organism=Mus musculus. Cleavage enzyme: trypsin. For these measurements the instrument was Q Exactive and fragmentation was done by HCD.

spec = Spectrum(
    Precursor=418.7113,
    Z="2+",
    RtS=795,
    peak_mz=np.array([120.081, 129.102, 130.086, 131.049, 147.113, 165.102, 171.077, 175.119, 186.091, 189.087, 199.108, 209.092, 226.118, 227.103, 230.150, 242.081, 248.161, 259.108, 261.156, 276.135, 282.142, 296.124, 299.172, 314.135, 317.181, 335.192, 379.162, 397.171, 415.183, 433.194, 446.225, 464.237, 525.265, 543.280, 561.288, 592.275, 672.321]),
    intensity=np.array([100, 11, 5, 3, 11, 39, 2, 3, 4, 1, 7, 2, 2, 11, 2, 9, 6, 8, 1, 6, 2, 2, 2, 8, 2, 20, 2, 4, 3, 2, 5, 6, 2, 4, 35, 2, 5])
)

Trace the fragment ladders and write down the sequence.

The neutral mass is 835.408 Da for the 2+ precursor at m/z 418.7113.

The y series is read from the C-terminus and starts from water plus a proton (19.018):
y1 147.113: +128.095 = K
y2 248.161: +101.048 = T
y3 335.192: +87.031 = S
y4 464.237: +129.045 = E
y5 561.288: +97.051 = P
Delta mass, final y ion to intact peptide (MH+): 275.13 = possibly F + Q, or K + M(+15.99)

Together the steps give [275.13]PESTK, with each open stretch written as its mass.

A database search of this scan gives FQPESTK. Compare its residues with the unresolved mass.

275.13: FQ, 275.127 by calculation
Calculated mass 835.408 Da; observed 835.408 Da.

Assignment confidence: 0.99
Labelled peaks:
  120.081 Imm-F
  129.102 y1-H2O
  130.086 y1-NH3
  147.113 y1
  171.077 int ST-H2O
  189.087 int ST
  199.108 int PE-CO
  209.092 int PE-H2O
  226.118 int QP
  227.103 int PE
  230.150 y2-H2O
  248.161 y2
  259.108 b2-NH3
  276.135 b2
  296.124 int PES-H2O
  314.135 int PES
  317.181 y3-H2O
  335.192 y3
  415.183 int PEST
  446.225 y4-H2O
  464.237 y4
  543.280 y5-H2O
  561.288 y5
  672.321 y6-NH3